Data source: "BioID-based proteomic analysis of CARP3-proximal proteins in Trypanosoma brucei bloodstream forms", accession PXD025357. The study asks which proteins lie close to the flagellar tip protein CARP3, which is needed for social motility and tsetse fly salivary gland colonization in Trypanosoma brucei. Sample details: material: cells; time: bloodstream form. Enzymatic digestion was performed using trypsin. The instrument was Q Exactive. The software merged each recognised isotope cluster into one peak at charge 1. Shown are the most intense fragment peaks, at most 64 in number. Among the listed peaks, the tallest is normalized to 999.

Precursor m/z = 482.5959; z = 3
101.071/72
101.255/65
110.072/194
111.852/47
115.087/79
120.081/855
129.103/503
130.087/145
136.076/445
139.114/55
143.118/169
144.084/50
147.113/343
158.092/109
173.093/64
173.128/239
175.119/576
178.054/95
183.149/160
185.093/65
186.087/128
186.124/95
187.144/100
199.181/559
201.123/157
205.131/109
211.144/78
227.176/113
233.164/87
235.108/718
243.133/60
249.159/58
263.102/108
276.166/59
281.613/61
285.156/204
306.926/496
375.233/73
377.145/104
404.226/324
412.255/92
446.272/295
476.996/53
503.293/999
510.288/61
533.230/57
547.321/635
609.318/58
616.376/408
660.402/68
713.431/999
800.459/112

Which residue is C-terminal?
R, arginine.

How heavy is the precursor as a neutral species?
Taking the proton mass 1.00728 off the m/z and then multiplying by 3 gives 1444.766 Da.

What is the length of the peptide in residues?
Peptide length = 13 residues.

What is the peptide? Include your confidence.
DFNVGISPLVQTR - 0.99

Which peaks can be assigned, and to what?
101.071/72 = imm(Q)
101.255/65 = unknown
110.072/194 = unknown
111.852/47 = unknown
115.087/79 = unknown
120.081/855 = imm(F)
129.103/503 = unknown
130.087/145 = unknown
136.076/445 = unknown
139.114/55 = unknown
143.118/169 = unknown
144.084/50 = unknown
147.113/343 = unknown
158.092/109 = y1-NH3
173.093/64 = unknown
173.128/239 = internal IS-CO
175.119/576 = y1
178.054/95 = unknown
183.149/160 = internal PL-CO
185.093/65 = internal SP
186.087/128 = unknown
186.124/95 = unknown
187.144/100 = unknown
199.181/559 = unknown
201.123/157 = internal IS
205.131/109 = unknown
211.144/78 = internal PL
227.176/113 = unknown
233.164/87 = unknown
235.108/718 = a2
243.133/60 = unknown
249.159/58 = unknown
263.102/108 = b2
276.166/59 = y2
281.613/61 = unknown
285.156/204 = unknown
306.926/496 = unknown
375.233/73 = unknown
377.145/104 = b3
404.226/324 = y3
412.255/92 = unknown
446.272/295 = unknown
476.996/53 = unknown
503.293/999 = y4
510.288/61 = unknown
533.230/57 = b5
547.321/635 = unknown
609.318/58 = unknown
616.376/408 = y5
660.402/68 = unknown
713.431/999 = y6
800.459/112 = y7

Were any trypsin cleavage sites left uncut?
Zero missed sites.

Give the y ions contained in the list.
y1, y2, y3, y4, y5, y6 and y7.

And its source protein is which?
Signal peptidase complex subunit 3 (Tb05.1P6.520, Q57ZR2), residues 45 to 57.